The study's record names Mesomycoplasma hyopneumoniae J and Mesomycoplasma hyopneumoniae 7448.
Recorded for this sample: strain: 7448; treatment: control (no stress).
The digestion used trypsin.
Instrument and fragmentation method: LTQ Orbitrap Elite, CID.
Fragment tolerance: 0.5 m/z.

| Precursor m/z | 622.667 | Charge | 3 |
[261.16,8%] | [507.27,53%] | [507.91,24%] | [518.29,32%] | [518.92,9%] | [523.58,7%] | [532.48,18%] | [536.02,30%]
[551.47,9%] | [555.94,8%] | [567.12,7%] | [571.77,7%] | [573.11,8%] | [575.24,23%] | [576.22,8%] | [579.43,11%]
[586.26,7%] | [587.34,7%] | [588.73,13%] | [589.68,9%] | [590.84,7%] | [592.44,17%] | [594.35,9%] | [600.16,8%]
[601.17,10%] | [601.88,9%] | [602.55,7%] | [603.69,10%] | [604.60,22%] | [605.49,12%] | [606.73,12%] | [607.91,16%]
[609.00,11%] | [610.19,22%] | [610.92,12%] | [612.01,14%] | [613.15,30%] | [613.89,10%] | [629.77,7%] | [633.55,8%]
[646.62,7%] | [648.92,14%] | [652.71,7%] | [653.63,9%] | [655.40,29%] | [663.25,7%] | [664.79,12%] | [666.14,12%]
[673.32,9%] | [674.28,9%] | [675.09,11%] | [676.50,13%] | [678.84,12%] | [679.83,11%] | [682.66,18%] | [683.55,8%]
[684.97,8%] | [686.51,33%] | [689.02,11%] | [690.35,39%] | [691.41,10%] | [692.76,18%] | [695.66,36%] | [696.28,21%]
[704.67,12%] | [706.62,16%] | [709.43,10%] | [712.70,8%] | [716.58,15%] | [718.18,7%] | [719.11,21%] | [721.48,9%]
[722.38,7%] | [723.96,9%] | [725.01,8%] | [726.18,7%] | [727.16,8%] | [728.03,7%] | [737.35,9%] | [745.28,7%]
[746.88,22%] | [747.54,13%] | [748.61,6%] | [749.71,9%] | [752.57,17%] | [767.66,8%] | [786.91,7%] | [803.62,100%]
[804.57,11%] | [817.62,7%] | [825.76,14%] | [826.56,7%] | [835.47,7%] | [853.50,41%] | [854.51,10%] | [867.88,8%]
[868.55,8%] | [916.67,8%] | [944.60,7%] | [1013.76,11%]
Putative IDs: {"MEIKVDHPLIDSEIAR": 0.99}
Matched intensity: 29%
Backbone bonds with an ion: 8 of 15
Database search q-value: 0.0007
Source protein: Uracil phosphoribosyltransferase (upp, Q4A9F8)
Position in protein: 1-16
Taxon: Mesomycoplasma hyopneumoniae
Fragment ions:
b_2: 261.16
y_9 2+: 507.27
b_9 2+: 532.48
y_14 3+: 536.02
y_5: 575.24
y_5 isotope: 576.22
y_11 2+: 633.55
b_11 2+: 646.62
y_6: 690.35
y_6 isotope: 691.41
y_13 2+: 746.88
y_7 or y_14 2+: 803.62
b_7-H2O: 835.47
b_7: 853.50
b_7 isotope: 854.51
y_8: 916.67
y_9: 1013.76